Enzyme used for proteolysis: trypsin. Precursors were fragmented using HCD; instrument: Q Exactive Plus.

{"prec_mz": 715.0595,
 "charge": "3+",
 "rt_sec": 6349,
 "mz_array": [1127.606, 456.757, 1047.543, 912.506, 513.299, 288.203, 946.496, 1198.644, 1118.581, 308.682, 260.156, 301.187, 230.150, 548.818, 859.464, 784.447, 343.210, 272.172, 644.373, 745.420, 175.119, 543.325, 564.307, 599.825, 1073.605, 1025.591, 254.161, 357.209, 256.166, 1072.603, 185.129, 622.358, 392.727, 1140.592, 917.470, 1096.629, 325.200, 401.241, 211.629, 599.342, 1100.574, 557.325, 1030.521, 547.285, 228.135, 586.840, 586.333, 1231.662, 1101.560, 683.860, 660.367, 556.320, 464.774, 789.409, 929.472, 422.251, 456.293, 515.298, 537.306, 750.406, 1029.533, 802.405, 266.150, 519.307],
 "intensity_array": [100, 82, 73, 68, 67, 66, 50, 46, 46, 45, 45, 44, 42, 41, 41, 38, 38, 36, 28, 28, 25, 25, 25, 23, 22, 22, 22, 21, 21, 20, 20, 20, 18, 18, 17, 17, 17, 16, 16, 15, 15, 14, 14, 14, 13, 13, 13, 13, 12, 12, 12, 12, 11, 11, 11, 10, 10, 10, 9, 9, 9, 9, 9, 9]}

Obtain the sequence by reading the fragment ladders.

Precursor: m/z 715.0595; charge: 3+; neutral mass: 2142.157 Da.

y ladder, starting at 19.018 for water plus a proton, read from the C-terminus:
y1 175.119: +156.101 = R
y2 272.172: +97.053 = P
y3 343.210: +71.038 = A
y4 456.293: +113.083 = L/I
y5 543.325: +87.032 = S
y6 644.373: +101.048 = T
y7 745.420: +101.047 = T
y8 859.464: +114.044 = N
y9 946.496: +87.032 = S
y10 1047.543: +101.047 = T
y11 1118.581: +71.038 = A
y12 1231.662: +113.081 = L/I
From the last y ion to the whole peptide (MH+): 911.50 = a gap of unknown composition

Take a proton (1.007) as the start and read the b series from the N-terminus:
b2 254.161: +253.154 = a gap that fits P + R (order open)
b3 325.200: +71.039 = A
b4 422.251: +97.051 = P
b5 519.307: +97.056 = P
b(n) 784.447: +265.140 = a gap that fits H + K (order open)
b(n) 912.506: +128.059 = Q
b(n) 1025.591: +113.085 = L/I
b(n) 1096.629: +71.038 = A

Reading, N- to C-terminus: [253.154 Da]APP[265.140 Da]QLATSNTTSLAPR (unresolved stretches are given as masses). L is written for L/I.

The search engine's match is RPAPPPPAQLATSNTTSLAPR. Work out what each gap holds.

RP weighs 253.154, for the gap of 253.154.
PPA weighs 265.143, for the gap of 265.140.
Peptide mass: 2142.155 Da (calculated).

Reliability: 99%
Marked peaks: 175.119: y1 +R | 272.172: y2 +P | 343.210: y3 +A | 456.293: y4 +L | 543.325: y5 +S | 644.373: y6 +T | 745.420: y7 +T | 859.464: y8 +N | 946.496: y9 +S | 1047.543: y10 +T | 1118.581: y11 +A | 1231.662: y12 +L | 254.161: b2 +RP | 325.200: b3 +A | 422.251: b4 +P | 211.629: b4^2 | 519.307: b5 +P | 260.156: b5^2 | 308.682: b6^2 +P | 357.209: b7^2 +P | 784.447: b8 +A | 392.727: b8^2 | 912.506: b9 +Q | 456.757: b9^2 | 1025.591: b10 +L | 513.299: b10^2 | 1096.629: b11 +A | 548.818: b11^2 | 599.342: b12^2 +T | 750.406: b15^2 +SNT | 929.472: y9-NH3 | 1029.533: y10-H2O | 1030.521: y10-NH3 | 1100.574: y11-H2O | 1101.560: y11-NH3 | 185.129: int LA | 266.150: int PAP